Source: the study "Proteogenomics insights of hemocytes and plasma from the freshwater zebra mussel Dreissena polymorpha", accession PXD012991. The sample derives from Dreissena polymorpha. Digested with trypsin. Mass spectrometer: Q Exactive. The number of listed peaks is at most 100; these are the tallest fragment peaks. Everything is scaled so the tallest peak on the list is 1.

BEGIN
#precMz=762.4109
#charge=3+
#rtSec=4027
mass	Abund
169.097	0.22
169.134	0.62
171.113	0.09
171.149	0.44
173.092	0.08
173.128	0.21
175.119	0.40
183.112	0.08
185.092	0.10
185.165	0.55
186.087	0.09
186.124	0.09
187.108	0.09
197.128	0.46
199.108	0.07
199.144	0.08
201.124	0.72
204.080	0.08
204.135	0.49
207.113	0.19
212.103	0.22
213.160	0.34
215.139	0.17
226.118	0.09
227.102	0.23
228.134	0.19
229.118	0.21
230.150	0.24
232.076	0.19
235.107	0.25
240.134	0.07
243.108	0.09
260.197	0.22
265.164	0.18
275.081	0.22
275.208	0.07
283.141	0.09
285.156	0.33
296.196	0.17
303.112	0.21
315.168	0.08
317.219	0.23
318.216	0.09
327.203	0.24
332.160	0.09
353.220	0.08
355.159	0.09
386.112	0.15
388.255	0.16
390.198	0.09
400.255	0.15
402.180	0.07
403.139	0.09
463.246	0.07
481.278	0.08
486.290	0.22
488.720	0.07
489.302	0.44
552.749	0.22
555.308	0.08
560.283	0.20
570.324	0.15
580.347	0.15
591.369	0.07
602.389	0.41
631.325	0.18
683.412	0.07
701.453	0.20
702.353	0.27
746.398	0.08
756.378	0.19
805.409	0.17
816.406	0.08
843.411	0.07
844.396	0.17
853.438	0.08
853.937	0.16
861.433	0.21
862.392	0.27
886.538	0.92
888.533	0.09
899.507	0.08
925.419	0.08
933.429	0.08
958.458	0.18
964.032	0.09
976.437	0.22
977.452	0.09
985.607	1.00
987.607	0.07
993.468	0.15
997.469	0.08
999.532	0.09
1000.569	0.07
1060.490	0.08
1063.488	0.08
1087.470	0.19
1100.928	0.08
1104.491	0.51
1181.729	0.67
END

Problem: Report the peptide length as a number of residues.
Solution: 22 residues in total.

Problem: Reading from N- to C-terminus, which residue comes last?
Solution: Lysine (K)

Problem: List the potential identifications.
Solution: TKGLC[Carbamidomethyl]AAC[Carbamidomethyl]NQPVVGQVITALGK [confident, 99%]

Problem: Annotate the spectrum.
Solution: 186.124 is y2-18; 187.108 is y2-17; 204.135 is y2; 230.150 is b2; 285.156 is internal VGQ; 296.196 is internal PVV; 303.112 is internal C[Carbamidomethyl]AA; 317.219 is y3; 353.220 is internal PVVG; 388.255 is y4; 400.255 is b4; 402.180 is internal GLC[Carbamidomethyl]A; 403.139 is internal C[Carbamidomethyl]NQ; 481.278 is internal PVVGQ; 488.720 is b9^2; 489.302 is y5; 552.749 is b10^2; 560.283 is b5; 580.347 is internal PVVGQV; 591.369 is y12^2; 602.389 is y6; 631.325 is b6; 701.453 is y7; 702.353 is b7; 862.392 is b8; 886.538 is y9; 976.437 is b9; 985.607 is y10; 1087.470 is b10-17; 1104.491 is b10; 1181.729 is y12

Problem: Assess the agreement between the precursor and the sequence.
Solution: Computed m/z 762.4083, giving +3.4 ppm error.